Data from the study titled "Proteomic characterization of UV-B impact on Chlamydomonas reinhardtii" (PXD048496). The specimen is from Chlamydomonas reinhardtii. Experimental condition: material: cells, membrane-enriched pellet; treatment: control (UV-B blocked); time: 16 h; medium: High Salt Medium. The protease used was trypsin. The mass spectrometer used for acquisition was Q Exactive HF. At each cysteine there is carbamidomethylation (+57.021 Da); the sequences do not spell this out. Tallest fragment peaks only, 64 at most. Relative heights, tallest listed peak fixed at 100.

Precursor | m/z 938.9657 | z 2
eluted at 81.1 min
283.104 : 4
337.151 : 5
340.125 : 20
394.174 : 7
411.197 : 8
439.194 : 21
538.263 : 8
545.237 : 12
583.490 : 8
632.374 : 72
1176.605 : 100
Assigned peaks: [(632.374, "y6"), (1176.605, "y12"), (283.104, "b4"), (340.125, "b5"), (439.194, "b6"), (538.263, "b7"), (411.197, "a6"), (545.237, "PGGAFD internal")]
Candidates:
* GD[Dehydrated]AGGVVYPGGAFDPLGFAK (prob. 35%)
Precursor neutral mass: 1875.917 Da